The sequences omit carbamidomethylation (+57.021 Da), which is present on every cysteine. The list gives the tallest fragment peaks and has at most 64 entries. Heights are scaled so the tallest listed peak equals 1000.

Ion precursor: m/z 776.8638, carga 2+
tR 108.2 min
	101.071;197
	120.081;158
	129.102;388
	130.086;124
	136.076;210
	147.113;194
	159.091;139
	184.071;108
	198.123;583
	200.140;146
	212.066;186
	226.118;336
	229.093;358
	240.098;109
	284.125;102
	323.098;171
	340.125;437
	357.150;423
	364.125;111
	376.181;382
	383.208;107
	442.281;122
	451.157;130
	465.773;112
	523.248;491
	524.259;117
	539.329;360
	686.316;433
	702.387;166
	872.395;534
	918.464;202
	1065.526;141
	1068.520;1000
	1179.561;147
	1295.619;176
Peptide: NNQQPVWYFNDK (confidence 99%)
Formula: C71H97N19O21 | Precursor mass error: +1.5 ppm | Backbone bonds with an ion: 8 of 11 | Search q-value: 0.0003 | Observed mass: 1551.713 Da | Order not shown by the fragments: P5-V6, N10-D11
Interpreted peaks: [(101.071, "Q immonium"), (120.081, "F immonium"), (129.102, "y1-H2O"), (130.086, "y1-NH3"), (136.076, "Y immonium"), (147.113, "y1"), (159.091, "W immonium"), (198.123, "internal QP-CO"), (212.066, "b2-NH3"), (226.118, "internal QP"), (229.093, "b2"), (340.125, "b3-NH3"), (357.150, "b3"), (376.181, "y3"), (383.208, "internal PVW"), (523.248, "y4"), (686.316, "y5"), (872.395, "y6"), (1068.520, "y8"), (1179.561, "y9-NH3")]

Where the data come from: Protein cleavage by trypsin. MS used: Q Exactive.